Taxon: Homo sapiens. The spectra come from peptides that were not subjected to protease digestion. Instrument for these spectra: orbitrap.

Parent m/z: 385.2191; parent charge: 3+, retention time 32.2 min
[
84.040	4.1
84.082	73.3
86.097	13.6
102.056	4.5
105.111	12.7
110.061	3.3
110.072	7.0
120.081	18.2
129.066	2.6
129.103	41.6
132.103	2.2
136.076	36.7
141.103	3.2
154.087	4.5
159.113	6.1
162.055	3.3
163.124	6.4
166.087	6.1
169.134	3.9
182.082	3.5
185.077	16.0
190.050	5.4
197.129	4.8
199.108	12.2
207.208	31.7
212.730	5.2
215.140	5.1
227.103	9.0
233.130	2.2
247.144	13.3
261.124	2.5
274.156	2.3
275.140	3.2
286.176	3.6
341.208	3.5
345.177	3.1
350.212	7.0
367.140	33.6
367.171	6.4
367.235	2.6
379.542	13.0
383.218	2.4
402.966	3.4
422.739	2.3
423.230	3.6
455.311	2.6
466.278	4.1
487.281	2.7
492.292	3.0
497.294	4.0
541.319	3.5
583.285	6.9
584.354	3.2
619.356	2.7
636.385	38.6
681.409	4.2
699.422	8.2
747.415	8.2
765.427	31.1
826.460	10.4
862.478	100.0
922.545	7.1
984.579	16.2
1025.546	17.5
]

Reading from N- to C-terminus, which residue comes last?
The residue is tyrosine (Y).

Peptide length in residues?
Number of residues: 9.

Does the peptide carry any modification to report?
None to report.

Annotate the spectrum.
182.08  y1
466.28  y3
636.39  y5
765.43  y6
383.22  y6++
862.48  y7
1025.55  y8
422.74  b7++
619.36  y5-NH3
747.42  y6-H2O
423.23  y7-NH3++
274.16  b2-H2O
275.14  b2-NH3
826.46  b7-H2O
379.54  parent-NH3+++
199.11  int(PE-CO)
227.10  int(PE)
233.13  int(YP-CO)
261.12  int(YP)
455.31  int(GIRK)
681.41  int(PEGIRK)
84.08  immonium K-NH3
86.10  immonium L/I
102.06  immonium E
136.08  immonium Y

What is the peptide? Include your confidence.
KYPEGIRKY (prob. 0.99)

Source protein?
5'-nucleotidase domain-containing protein 2 (NT5DC2, Q9H857), residues 102 to 110.